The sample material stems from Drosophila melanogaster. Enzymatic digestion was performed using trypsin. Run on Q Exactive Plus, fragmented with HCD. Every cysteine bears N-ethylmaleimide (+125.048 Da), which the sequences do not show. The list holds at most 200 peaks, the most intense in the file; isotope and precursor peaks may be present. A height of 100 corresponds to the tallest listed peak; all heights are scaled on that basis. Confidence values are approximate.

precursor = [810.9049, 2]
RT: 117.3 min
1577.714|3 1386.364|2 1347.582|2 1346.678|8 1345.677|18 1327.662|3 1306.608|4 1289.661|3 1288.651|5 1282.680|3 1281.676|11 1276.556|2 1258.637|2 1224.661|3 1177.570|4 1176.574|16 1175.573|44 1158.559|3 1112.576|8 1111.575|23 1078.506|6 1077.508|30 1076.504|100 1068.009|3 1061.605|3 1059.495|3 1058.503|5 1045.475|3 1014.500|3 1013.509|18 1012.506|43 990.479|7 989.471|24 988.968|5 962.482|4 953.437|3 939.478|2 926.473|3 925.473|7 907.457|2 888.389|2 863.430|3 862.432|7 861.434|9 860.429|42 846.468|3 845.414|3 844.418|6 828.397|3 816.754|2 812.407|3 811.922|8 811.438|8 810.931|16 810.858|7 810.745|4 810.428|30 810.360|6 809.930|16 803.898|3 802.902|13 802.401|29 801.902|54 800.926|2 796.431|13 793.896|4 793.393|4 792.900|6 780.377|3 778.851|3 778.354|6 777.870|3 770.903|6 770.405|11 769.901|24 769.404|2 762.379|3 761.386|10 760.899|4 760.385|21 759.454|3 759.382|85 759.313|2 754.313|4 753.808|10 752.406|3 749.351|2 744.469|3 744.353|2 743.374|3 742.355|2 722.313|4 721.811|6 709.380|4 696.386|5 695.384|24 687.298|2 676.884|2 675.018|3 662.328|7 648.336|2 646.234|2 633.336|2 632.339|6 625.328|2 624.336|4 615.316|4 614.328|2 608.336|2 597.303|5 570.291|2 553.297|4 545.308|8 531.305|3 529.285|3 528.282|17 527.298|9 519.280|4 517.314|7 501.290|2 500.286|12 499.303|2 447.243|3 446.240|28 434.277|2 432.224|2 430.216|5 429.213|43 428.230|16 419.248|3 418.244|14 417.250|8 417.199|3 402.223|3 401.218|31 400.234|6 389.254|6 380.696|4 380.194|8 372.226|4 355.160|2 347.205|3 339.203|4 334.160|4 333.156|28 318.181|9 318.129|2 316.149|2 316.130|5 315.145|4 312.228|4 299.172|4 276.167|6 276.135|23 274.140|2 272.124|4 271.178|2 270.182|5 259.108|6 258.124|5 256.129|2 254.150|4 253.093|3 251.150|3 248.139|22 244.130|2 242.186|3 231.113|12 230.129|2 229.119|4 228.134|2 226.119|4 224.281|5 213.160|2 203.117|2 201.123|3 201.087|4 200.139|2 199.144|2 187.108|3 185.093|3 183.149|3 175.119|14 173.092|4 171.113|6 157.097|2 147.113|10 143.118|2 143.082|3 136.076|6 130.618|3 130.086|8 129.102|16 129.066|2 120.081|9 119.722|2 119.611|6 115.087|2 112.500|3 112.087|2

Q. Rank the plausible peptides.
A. QFGLVSETPPM[Oxidation]AATR
Estimated confidence: very high

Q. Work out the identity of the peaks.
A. 112.087 [Imm-R-NH3], 115.087 [AA-CO internal], 120.081 [Imm-F], 143.082 [AA internal], 143.118 [GL-CO internal], 171.113 [GL internal], 173.092 [AT internal], 175.119 [y1], 187.108 [VS internal], 213.160 [LV internal], 226.119 [AAT-H2O internal], 244.130 [AAT internal], 248.139 [a2], 258.124 [b2-H2O], 259.108 [b2-NH3], 270.182 [GLV internal], 276.135 [b2], 276.167 [y2], 315.145 [b3-H2O], 316.130 [b3-NH3], 316.149 [VSE internal], 318.129 [SET internal], 318.181 [FGL internal], 333.156 [b3], 334.160 [b3 iso1], 347.205 [y3], 380.194 [y7++], 380.696 [y7++ iso1], 400.234 [y4-H2O], 401.218 [y4-NH3], 402.223 [y4-NH3 iso1], 417.199 [VSET internal], 417.250 [FGLV internal], 418.244 [y4], 419.248 [y4 iso1], 428.230 [b4-H2O], 429.213 [b4-NH3], 430.216 [b4-NH3 iso1], 446.240 [b4], 447.243 [b4 iso1], 517.314 [a5], 527.298 [b5-H2O], 528.282 [b5-NH3], 529.285 [b5-NH3 iso1], 545.308 [b5], 614.328 [b6-H2O], 615.316 [b6-NH3], 632.339 [b6], 662.328 [y6], 695.384 [y7-CH4SO], 696.386 [y7-CH4SO iso1], 742.355 [y7-NH3], 743.374 [b7-H2O], 744.353 [b7-NH3], 759.382 [y7], 760.385 [y7 iso1], 761.386 [y7 iso2], 796.431 [y8-CH4SO], 801.902 [precursor-H2O++], 802.401 [precursor-H2O++ iso1], 802.902 [precursor-H2O++ iso2], 844.418 [b8-H2O], 845.414 [b8-H2O iso1], 860.429 [y8], 861.434 [y8 iso1], 862.432 [y8 iso2], 863.430 [y8 iso3], 925.473 [y9-CH4SO], 926.473 [y9-CH4SO iso1], 989.471 [y9], 990.479 [y9 iso1], 1012.506 [y10-CH4SO], 1013.509 [y10-CH4SO iso1], 1058.503 [y10-H2O], 1076.504 [y10], 1077.508 [y10 iso1], 1078.506 [y10 iso2], 1111.575 [y11-CH4SO], 1112.576 [y11-CH4SO iso1], 1175.573 [y11], 1176.574 [y11 iso1], 1177.570 [y11 iso2], 1224.661 [y12-CH4SO], 1281.676 [y13-CH4SO], 1282.680 [y13-CH4SO iso1], 1288.651 [y12], 1289.661 [y12 iso1], 1327.662 [y13-H2O], 1345.677 [y13], 1346.678 [y13 iso1]

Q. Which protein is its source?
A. GH13542p (vap, Q8IR23), residues 820 to 834.

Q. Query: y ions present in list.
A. y1, y2, y3, y4, y6, y7, y8, y9, y10, y11, y12 and y13.

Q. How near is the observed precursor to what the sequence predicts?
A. Calculation gives m/z 810.9061, hence an error of -1.5 ppm.

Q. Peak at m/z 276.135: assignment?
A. You are looking at b2 at m/z 276.135, which corresponds to the first 2 residues (QF), charge 1+.